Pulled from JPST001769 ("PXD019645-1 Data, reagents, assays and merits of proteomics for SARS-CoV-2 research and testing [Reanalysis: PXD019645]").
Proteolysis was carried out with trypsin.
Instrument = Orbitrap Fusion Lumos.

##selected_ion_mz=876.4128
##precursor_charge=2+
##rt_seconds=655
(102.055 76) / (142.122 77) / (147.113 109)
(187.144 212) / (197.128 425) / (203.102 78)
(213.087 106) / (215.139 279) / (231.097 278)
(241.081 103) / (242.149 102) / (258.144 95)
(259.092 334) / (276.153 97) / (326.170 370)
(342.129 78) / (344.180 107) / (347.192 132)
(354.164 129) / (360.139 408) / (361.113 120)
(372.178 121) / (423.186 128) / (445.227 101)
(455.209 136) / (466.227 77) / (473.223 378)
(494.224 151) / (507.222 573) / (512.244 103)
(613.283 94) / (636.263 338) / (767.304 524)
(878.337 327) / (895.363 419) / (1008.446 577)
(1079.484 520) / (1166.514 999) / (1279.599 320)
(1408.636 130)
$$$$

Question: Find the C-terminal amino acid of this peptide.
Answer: Lysine (K)

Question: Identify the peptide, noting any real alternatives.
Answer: LTEELSALQMEC(+57.02)AEK, firm, 99%

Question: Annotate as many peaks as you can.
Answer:
147.113 y1
276.153 y2
347.192 y3
507.222 y4
636.263 y5
767.304 y6
895.363 y7
1008.446 y8
1079.484 y9
1166.514 y10
1279.599 y11
1408.636 y12
215.139 b2
344.180 b3
473.223 b4
258.144 y2-H2O
878.337 y7-NH3
197.128 b2-H2O
326.170 b3-H2O
455.209 b4-H2O
187.144 a2
445.227 a4
203.102 int(TE-CO)
213.087 int(TE-H2O)
231.097 int(TE)
241.081 int(EE-H2O)
242.149 int(LQ)
259.092 int(EE)
342.129 int(TEE-H2O)
354.164 int(EEL-H2O)
360.139 int(TEE)
372.178 int(EEL)
102.055 E immonium

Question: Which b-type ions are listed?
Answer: b2, b3 and b4.